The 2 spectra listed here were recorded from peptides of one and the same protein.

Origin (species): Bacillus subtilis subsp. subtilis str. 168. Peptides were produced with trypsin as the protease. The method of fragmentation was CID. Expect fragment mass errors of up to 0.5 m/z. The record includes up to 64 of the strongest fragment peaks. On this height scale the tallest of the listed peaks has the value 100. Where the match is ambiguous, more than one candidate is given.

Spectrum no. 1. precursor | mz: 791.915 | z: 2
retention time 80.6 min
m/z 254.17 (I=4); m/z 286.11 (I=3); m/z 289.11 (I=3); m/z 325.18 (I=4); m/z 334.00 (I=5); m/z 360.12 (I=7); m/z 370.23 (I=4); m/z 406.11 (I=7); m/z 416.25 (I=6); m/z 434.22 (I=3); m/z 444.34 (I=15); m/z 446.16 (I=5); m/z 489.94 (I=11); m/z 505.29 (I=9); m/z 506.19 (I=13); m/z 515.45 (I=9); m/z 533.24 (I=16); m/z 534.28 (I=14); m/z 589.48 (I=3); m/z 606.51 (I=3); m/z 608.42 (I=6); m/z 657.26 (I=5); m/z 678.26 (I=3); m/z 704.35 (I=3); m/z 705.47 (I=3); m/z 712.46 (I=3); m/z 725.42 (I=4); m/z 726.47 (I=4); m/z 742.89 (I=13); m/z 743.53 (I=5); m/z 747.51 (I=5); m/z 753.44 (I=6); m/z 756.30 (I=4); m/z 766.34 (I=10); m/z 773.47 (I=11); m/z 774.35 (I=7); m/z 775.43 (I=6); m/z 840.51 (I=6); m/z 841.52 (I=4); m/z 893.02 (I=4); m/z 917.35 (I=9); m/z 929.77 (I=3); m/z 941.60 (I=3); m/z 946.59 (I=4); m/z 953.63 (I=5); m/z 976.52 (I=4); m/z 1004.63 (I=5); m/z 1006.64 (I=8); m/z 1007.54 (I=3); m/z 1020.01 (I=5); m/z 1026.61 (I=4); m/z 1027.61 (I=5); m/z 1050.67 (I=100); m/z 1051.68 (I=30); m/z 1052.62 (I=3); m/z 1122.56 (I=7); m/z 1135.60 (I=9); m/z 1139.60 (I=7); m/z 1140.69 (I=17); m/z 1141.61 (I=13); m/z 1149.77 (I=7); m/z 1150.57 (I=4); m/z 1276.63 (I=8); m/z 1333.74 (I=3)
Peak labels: y4 = 444.34 | y9 = 953.63 | y10 = 1050.67 | y11 = 1149.77 | b5 = 434.22 | b6 = 533.24 | b8 = 743.53 | b11 = 1026.61 | b12 = 1139.60 | b5-H2O = 416.25 | b6-H2O = 515.45 | a6 = 505.29 | y10 isotope = 1051.68
Match: AGAAYVPLDPALPGDR (confident)

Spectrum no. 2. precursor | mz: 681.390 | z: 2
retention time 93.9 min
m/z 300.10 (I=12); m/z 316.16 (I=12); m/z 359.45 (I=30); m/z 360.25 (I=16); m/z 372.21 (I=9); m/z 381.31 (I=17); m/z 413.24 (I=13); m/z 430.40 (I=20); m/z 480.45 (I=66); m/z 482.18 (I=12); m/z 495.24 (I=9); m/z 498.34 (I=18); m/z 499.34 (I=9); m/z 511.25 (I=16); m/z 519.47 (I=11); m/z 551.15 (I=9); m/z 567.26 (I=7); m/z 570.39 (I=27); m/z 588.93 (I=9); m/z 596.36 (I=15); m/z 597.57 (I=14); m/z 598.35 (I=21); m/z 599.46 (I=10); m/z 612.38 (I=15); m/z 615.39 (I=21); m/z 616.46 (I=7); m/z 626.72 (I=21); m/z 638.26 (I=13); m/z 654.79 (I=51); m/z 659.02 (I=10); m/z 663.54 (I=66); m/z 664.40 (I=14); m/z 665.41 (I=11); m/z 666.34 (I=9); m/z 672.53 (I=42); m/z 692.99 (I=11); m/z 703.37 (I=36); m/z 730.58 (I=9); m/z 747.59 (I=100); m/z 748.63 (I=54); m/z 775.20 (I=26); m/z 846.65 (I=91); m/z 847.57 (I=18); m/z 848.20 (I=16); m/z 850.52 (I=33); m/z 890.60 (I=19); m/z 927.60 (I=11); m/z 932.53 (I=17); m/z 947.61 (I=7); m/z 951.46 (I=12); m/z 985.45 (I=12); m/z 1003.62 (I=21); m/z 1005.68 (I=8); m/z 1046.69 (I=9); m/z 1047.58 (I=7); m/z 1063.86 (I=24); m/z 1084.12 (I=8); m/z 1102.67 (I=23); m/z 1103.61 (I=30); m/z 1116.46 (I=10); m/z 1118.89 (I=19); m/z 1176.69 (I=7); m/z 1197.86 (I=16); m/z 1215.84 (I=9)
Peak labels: y3 = 359.45 | y4 = 430.40 | y7 = 747.59 | y8 = 846.65 | y10 = 1046.69 | b3 = 316.16 | b6 = 615.39 | b9 = 932.53 | b10 = 1003.62 | b11 = 1102.67 | b12 = 1215.84 | b5-H2O = 498.34 | parent-H2O++ = 672.53 | b6 isotope = 616.46 | y7 isotope = 748.63 | y8 isotope = 847.57 | y10 isotope = 1047.58
Match: SVETVVGM(ox)LAVLK (confident)

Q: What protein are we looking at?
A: Surfactin synthase subunit 2 (srfAB, Q04747).